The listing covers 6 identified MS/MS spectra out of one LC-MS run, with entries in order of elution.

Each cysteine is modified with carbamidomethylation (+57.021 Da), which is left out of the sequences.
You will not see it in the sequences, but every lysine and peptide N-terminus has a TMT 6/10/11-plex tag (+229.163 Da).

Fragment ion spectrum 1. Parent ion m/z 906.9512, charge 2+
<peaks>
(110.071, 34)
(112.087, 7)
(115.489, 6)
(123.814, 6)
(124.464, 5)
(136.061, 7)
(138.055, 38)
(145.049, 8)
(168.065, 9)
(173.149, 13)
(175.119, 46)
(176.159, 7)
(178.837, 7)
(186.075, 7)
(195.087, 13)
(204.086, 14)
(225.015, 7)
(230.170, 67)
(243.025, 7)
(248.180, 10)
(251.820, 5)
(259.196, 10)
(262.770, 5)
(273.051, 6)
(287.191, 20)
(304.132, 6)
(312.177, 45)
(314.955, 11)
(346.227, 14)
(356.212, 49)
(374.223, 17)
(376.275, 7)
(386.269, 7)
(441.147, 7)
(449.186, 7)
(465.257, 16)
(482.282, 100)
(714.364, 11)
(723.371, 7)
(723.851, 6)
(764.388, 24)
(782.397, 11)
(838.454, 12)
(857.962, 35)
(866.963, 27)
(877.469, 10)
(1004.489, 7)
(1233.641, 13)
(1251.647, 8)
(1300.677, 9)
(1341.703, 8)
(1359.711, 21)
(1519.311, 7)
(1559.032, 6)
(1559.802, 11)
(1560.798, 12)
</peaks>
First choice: GS(ph)PSSHLLGADHGLR
Certainty: fairly high
Other possibilities: GSPSS(ph)HLLGADHGLR, very low; GSPS(ph)SHLLGADHGLR, very low
The fragments leave the site open.
Elemental formula: C71[13C]4H123N23[15N]O26P | Intensity explained: 56% | Neutral mass: 1811.888 Da | Order not fixed by the main ion series: P3-L7, L8-D11, H12-L14
Explained peaks (top candidate):
<peaks>
(110.071, 34) [H immonium]
(112.087, 7) [R-NH3 immonium]
(115.489, 6) [?]
(123.814, 6) [?]
(124.464, 5) [?]
(136.061, 7) [?]
(138.055, 38) [?]
(145.049, 8) [?]
(168.065, 9) [?]
(173.149, 13) [?]
(175.119, 46) [y(1)]
(176.159, 7) [?]
(178.837, 7) [?]
(186.075, 7) [?]
(195.087, 13) [internal-HG]
(204.086, 14) [?]
(225.015, 7) [?]
(230.170, 67) [whole tag]
(243.025, 7) [?]
(248.180, 10) [?]
(251.820, 5) [?]
(259.196, 10) [a(1)]
(262.770, 5) [?]
(273.051, 6) [?]
(287.191, 20) [b(1)]
(304.132, 6) [?]
(312.177, 45) [?]
(314.955, 11) [?]
(346.227, 14) [?]
(356.212, 49) [b(2)-H3PO4]
(374.223, 17) [?]
(376.275, 7) [?]
(386.269, 7) [?]
(441.147, 7) [?]
(449.186, 7) [?]
(465.257, 16) [y(4)-NH3]
(482.282, 100) [y(4)]
(714.364, 11) [b(13)-H3PO4++]
(723.371, 7) [?]
(723.851, 6) [?]
(764.388, 24) [b(6)-H3PO4]
(782.397, 11) [?]
(838.454, 12) [y(8)]
(857.962, 35) [precursor-H3PO4++]
(866.963, 27) [?]
(877.469, 10) [b(7)-H3PO4]
(1004.489, 7) [?]
(1233.641, 13) [b(11)-H3PO4]
(1251.647, 8) [?]
(1300.677, 9) [?]
(1341.703, 8) [y(13)-H2O]
(1359.711, 21) [y(13)]
(1519.311, 7) [?]
(1559.032, 6) [?]
(1559.802, 11) [?]
(1560.798, 12) [?]
</peaks>

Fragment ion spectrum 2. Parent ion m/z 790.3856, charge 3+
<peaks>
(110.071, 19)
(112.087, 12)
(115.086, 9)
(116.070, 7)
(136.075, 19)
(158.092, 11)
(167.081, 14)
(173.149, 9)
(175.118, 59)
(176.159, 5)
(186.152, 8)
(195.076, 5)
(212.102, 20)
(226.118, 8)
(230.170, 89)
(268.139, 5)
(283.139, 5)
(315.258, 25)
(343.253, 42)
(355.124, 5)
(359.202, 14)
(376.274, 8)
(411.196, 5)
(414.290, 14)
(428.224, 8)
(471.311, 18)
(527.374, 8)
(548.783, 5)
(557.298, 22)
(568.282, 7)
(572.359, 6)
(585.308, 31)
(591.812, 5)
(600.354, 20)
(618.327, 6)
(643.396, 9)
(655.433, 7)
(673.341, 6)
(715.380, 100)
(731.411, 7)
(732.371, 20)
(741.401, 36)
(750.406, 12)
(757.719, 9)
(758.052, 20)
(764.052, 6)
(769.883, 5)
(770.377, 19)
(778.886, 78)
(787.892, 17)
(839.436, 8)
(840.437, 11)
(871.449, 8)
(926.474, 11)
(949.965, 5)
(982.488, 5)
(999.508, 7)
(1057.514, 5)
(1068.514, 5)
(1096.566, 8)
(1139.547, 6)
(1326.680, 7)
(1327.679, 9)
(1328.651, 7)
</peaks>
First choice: LQEDPNYS(ph)PQRFPNAQR
Certainty: fairly high
Other possibilities: none close
Elemental formula: C97[13C]4H155N29[15N]O34P | Intensity explained: 67% | Neutral mass: 2368.135 Da | Order not fixed by the main ion series: P5-N6, Y7-S8, P9-R11, P13-Q16
Explained peaks:
<peaks>
(110.071, 19) [?]
(112.087, 12) [R-NH3 immonium]
(115.086, 9) [?]
(116.070, 7) [?]
(136.075, 19) [Y immonium]
(158.092, 11) [y(1)-NH3]
(167.081, 14) [?]
(173.149, 9) [?]
(175.118, 59) [y(1)]
(176.159, 5) [?]
(186.152, 8) [?]
(195.076, 5) [?]
(212.102, 20) [internal-PN]
(226.118, 8) [internal-PQ]
(230.170, 89) [whole tag]
(268.139, 5) [?]
(283.139, 5) [internal-PNA]
(315.258, 25) [a(1)]
(343.253, 42) [b(1)]
(355.124, 5) [?]
(359.202, 14) [?]
(376.274, 8) [?]
(411.196, 5) [internal-PNAQ]
(414.290, 14) [?]
(428.224, 8) [?]
(471.311, 18) [b(2)]
(527.374, 8) [?]
(548.783, 5) [y(9)-NH3++]
(557.298, 22) [y(9)++]
(568.282, 7) [y(5)-NH3]
(572.359, 6) [a(3)]
(585.308, 31) [y(5)]
(591.812, 5) [y(10)-H3PO4++]
(600.354, 20) [b(3)]
(618.327, 6) [?]
(643.396, 9) [?]
(655.433, 7) [?]
(673.341, 6) [y(11)-H3PO4++]
(715.380, 100) [b(4)]
(731.411, 7) [?]
(732.371, 20) [y(6)]
(741.401, 36) [?]
(750.406, 12) [?]
(757.719, 9) [precursor-H3PO4+++]
(758.052, 20) [precursor-H3PO4+++ iso1]
(764.052, 6) [?]
(769.883, 5) [?]
(770.377, 19) [?]
(778.886, 78) [y(13)-H3PO4++]
(787.892, 17) [?]
(839.436, 8) [?]
(840.437, 11) [?]
(871.449, 8) [y(7)-NH3]
(926.474, 11) [b(6)]
(949.965, 5) [?]
(982.488, 5) [?]
(999.508, 7) [y(8)-NH3]
(1057.514, 5) [?]
(1068.514, 5) [?]
(1096.566, 8) [y(9)-NH3]
(1139.547, 6) [?]
(1326.680, 7) [?]
(1327.679, 9) [?]
(1328.651, 7) [?]
</peaks>

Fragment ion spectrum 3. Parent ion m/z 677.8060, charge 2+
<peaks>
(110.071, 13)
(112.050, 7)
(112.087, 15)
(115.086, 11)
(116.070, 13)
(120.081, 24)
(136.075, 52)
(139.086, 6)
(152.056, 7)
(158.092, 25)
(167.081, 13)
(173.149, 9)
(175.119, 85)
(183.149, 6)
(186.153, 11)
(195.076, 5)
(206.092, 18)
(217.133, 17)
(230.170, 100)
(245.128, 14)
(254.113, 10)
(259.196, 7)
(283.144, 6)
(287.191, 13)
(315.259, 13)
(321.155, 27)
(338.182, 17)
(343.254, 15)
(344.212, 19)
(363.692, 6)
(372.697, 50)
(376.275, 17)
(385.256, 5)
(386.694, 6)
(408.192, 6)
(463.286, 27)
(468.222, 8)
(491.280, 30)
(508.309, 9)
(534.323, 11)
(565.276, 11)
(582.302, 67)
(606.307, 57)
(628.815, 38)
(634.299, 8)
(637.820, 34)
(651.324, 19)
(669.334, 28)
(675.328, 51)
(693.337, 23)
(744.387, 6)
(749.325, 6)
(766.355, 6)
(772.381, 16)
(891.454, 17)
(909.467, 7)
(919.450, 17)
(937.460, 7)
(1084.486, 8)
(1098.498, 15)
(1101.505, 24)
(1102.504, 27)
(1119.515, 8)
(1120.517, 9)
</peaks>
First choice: GGFDS(ph)PFYR
Certainty: high
Other possibilities: none close
Elemental formula: C57[13C]4H85N13[15N]O19P | Intensity explained: 61% | Neutral mass: 1353.597 Da | Order not fixed by the main ion series: P6-F7
Explained peaks:
<peaks>
(110.071, 13) [?]
(112.050, 7) [?]
(112.087, 15) [R-NH3 immonium]
(115.086, 11) [?]
(116.070, 13) [?]
(120.081, 24) [F immonium]
(136.075, 52) [Y immonium]
(139.086, 6) [?]
(152.056, 7) [?]
(158.092, 25) [y(1)-NH3]
(167.081, 13) [?]
(173.149, 9) [?]
(175.119, 85) [y(1)]
(183.149, 6) [?]
(186.153, 11) [?]
(195.076, 5) [?]
(206.092, 18) [?]
(217.133, 17) [internal-PF-CO]
(230.170, 100) [whole tag]
(245.128, 14) [internal-PF]
(254.113, 10) [?]
(259.196, 7) [a(1)]
(283.144, 6) [y(4)-NH3++]
(287.191, 13) [b(1)]
(315.259, 13) [?]
(321.155, 27) [y(2)-NH3]
(338.182, 17) [y(2)]
(343.254, 15) [?]
(344.212, 19) [b(2)]
(363.692, 6) [?]
(372.697, 50) [?]
(376.275, 17) [?]
(385.256, 5) [?]
(386.694, 6) [?]
(408.192, 6) [internal-PFY]
(463.286, 27) [a(3)]
(468.222, 8) [y(3)-NH3]
(491.280, 30) [b(3)]
(508.309, 9) [?]
(534.323, 11) [?]
(565.276, 11) [y(4)-NH3]
(582.302, 67) [y(4)]
(606.307, 57) [b(4)]
(628.815, 38) [precursor-H3PO4++]
(634.299, 8) [?]
(637.820, 34) [?]
(651.324, 19) [y(5)-H3PO4]
(669.334, 28) [?]
(675.328, 51) [b(5)-H3PO4]
(693.337, 23) [?]
(744.387, 6) [?]
(749.325, 6) [?]
(766.355, 6) [y(6)-H3PO4]
(772.381, 16) [b(6)-H3PO4]
(891.454, 17) [?]
(909.467, 7) [?]
(919.450, 17) [b(7)-H3PO4]
(937.460, 7) [?]
(1084.486, 8) [?]
(1098.498, 15) [?]
(1101.505, 24) [?]
(1102.504, 27) [?]
(1119.515, 8) [?]
(1120.517, 9) [?]
</peaks>

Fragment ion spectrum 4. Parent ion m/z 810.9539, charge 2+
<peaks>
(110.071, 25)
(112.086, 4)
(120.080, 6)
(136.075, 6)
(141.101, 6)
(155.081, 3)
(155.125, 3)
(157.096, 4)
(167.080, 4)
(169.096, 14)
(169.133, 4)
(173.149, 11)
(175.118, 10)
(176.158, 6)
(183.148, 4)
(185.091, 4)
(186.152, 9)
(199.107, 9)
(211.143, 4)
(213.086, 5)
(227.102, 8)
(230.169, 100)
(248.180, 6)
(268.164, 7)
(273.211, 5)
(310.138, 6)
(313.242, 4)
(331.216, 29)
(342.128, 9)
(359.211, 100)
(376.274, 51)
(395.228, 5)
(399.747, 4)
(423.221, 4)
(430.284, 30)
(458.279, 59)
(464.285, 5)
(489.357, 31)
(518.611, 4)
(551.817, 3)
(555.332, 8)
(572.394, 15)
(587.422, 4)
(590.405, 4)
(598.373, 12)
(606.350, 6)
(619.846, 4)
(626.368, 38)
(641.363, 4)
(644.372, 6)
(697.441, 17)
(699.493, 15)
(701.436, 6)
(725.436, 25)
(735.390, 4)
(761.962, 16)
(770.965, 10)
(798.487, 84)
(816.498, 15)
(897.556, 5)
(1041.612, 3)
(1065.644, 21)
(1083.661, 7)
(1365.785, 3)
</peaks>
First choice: EVPAVPET(ph)LK
Certainty: high
Other possibilities: none close
Elemental formula: C65[13C]8H124N13[15N]2O23P | Intensity explained: 73% | Neutral mass: 1619.893 Da | Order not fixed by the main ion series: P6-T8
Explained peaks:
<peaks>
(110.071, 25) [?]
(112.086, 4) [?]
(120.080, 6) [?]
(136.075, 6) [?]
(141.101, 6) [internal-PA-CO]
(155.081, 3) [?]
(155.125, 3) [?]
(157.096, 4) [?]
(167.080, 4) [?]
(169.096, 14) [internal-PA]
(169.133, 4) [?]
(173.149, 11) [?]
(175.118, 10) [?]
(176.158, 6) [?]
(183.148, 4) [?]
(185.091, 4) [?]
(186.152, 9) [?]
(199.107, 9) [internal-PE-CO]
(211.143, 4) [?]
(213.086, 5) [?]
(227.102, 8) [internal-PE]
(230.169, 100) [whole tag]
(248.180, 6) [?]
(268.164, 7) [internal-VPA]
(273.211, 5) [?]
(310.138, 6) [?]
(313.242, 4) [?]
(331.216, 29) [a(1)]
(342.128, 9) [?]
(359.211, 100) [b(1)]
(376.274, 51) [y(1)]
(395.228, 5) [?]
(399.747, 4) [y(5)-H3PO4++]
(423.221, 4) [?]
(430.284, 30) [a(2)]
(458.279, 59) [b(2)]
(464.285, 5) [?]
(489.357, 31) [y(2)]
(518.611, 4) [?]
(551.817, 3) [?]
(555.332, 8) [b(3)]
(572.394, 15) [y(3)-H3PO4]
(587.422, 4) [?]
(590.405, 4) [?]
(598.373, 12) [a(4)]
(606.350, 6) [?]
(619.846, 4) [?]
(626.368, 38) [b(4)]
(641.363, 4) [?]
(644.372, 6) [?]
(697.441, 17) [a(5)]
(699.493, 15) [?]
(701.436, 6) [y(4)-H3PO4]
(725.436, 25) [b(5)]
(735.390, 4) [?]
(761.962, 16) [precursor-H3PO4++]
(770.965, 10) [?]
(798.487, 84) [y(5)-H3PO4]
(816.498, 15) [?]
(897.556, 5) [y(6)-H3PO4]
(1041.612, 3) [?]
(1065.644, 21) [y(8)-H3PO4]
(1083.661, 7) [?]
(1365.785, 3) [?]
</peaks>

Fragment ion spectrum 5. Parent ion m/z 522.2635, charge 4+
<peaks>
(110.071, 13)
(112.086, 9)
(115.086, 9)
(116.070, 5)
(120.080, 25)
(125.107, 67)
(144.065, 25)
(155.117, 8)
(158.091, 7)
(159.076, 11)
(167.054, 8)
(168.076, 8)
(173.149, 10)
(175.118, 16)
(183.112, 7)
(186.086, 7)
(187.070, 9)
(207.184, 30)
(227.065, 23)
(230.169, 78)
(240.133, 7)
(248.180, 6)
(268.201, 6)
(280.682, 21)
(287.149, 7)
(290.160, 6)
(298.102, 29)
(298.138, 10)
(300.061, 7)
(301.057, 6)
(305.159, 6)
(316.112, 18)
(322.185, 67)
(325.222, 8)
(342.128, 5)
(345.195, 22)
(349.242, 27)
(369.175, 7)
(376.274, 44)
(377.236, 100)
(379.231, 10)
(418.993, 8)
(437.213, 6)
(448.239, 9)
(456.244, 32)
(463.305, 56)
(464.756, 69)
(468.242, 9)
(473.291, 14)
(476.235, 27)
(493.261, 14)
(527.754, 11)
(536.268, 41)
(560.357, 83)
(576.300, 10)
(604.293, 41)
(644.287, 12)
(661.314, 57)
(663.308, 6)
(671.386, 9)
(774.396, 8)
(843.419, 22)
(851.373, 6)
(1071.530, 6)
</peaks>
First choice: DMQGLS(ph)LDAASQPSK
Certainty: high
Other possibilities: none close
Elemental formula: C79[13C]8H147N20[15N]2O32PS | Intensity explained: 37% | Neutral mass: 2085.025 Da | Order not fixed by the main ion series: S6-Q12
Explained peaks:
<peaks>
(110.071, 13) [?]
(112.086, 9) [?]
(115.086, 9) [?]
(116.070, 5) [?]
(120.080, 25) [?]
(125.107, 67) [?]
(144.065, 25) [?]
(155.117, 8) [?]
(158.091, 7) [?]
(159.076, 11) [?]
(167.054, 8) [?]
(168.076, 8) [?]
(173.149, 10) [?]
(175.118, 16) [?]
(183.112, 7) [?]
(186.086, 7) [?]
(187.070, 9) [?]
(207.184, 30) [?]
(227.065, 23) [?]
(230.169, 78) [whole tag]
(240.133, 7) [?]
(248.180, 6) [?]
(268.201, 6) [?]
(280.682, 21) [y(3)++]
(287.149, 7) [?]
(290.160, 6) [?]
(298.102, 29) [?]
(298.138, 10) [?]
(300.061, 7) [?]
(301.057, 6) [?]
(305.159, 6) [?]
(316.112, 18) [?]
(322.185, 67) [?]
(325.222, 8) [?]
(342.128, 5) [?]
(345.195, 22) [b(1)]
(349.242, 27) [?]
(369.175, 7) [?]
(376.274, 44) [y(1)]
(377.236, 100) [?]
(379.231, 10) [?]
(418.993, 8) [?]
(437.213, 6) [?]
(448.239, 9) [a(2)]
(456.244, 32) [?]
(463.305, 56) [y(2)]
(464.756, 69) [?]
(468.242, 9) [?]
(473.291, 14) [?]
(476.235, 27) [b(2)]
(493.261, 14) [?]
(527.754, 11) [?]
(536.268, 41) [?]
(560.357, 83) [y(3)]
(576.300, 10) [a(3)]
(604.293, 41) [b(3)]
(644.287, 12) [b(4)-NH3]
(661.314, 57) [b(4)]
(663.308, 6) [?]
(671.386, 9) [y(4)-NH3]
(774.396, 8) [b(5)]
(843.419, 22) [b(6)-H3PO4]
(851.373, 6) [?]
(1071.530, 6) [b(8)-H3PO4]
</peaks>

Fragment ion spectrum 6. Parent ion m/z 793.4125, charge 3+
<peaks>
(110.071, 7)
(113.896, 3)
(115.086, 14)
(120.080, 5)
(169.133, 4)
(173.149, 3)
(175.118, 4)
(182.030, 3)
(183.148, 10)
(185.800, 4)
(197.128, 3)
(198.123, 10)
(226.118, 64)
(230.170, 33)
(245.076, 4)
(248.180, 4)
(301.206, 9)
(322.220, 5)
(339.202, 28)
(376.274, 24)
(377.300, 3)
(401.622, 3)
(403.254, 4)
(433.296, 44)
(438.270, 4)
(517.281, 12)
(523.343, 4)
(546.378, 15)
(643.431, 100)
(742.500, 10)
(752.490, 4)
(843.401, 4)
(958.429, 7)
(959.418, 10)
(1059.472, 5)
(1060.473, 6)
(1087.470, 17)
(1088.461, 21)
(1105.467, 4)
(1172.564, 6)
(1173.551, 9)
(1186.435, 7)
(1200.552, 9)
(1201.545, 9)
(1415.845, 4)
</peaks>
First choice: ATNES(ph)EDEIPQLVPIGK
Certainty: fairly high
Other possibilities: AT(ph)NESEDEIPQLVPIGK, very low
The fragments leave the site open.
Elemental formula: C95[13C]8H171N22[15N]2O37P | Intensity explained: 70% | Neutral mass: 2377.216 Da | Order not fixed by the main ion series: T2-L12
Explained peaks (top candidate):
<peaks>
(110.071, 7) [?]
(113.896, 3) [?]
(115.086, 14) [?]
(120.080, 5) [?]
(169.133, 4) [internal-VP-CO]
(173.149, 3) [?]
(175.118, 4) [?]
(182.030, 3) [?]
(183.148, 10) [?]
(185.800, 4) [?]
(197.128, 3) [internal-VP]
(198.123, 10) [internal-PQ-CO]
(226.118, 64) [internal-PQ]
(230.170, 33) [whole tag]
(245.076, 4) [internal-ED]
(248.180, 4) [?]
(301.206, 9) [b(1)]
(322.220, 5) [y(4)++]
(339.202, 28) [internal-IPQ]
(376.274, 24) [y(1)]
(377.300, 3) [?]
(401.622, 3) [?]
(403.254, 4) [?]
(433.296, 44) [y(2)]
(438.270, 4) [internal-PQLV]
(517.281, 12) [?]
(523.343, 4) [?]
(546.378, 15) [y(3)]
(643.431, 100) [y(4)]
(742.500, 10) [y(5)]
(752.490, 4) [?]
(843.401, 4) [b(6)-H3PO4]
(958.429, 7) [b(7)-H3PO4]
(959.418, 10) [?]
(1059.472, 5) [?]
(1060.473, 6) [?]
(1087.470, 17) [b(8)-H3PO4]
(1088.461, 21) [?]
(1105.467, 4) [?]
(1172.564, 6) [?]
(1173.551, 9) [?]
(1186.435, 7) [?]
(1200.552, 9) [b(9)-H3PO4]
(1201.545, 9) [?]
(1415.845, 4) [?]
</peaks>

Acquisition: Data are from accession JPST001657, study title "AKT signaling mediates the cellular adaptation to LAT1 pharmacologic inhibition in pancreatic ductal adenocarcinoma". organism=Homo sapiens. Protease used: trypsin. Instrument | Q Exactive.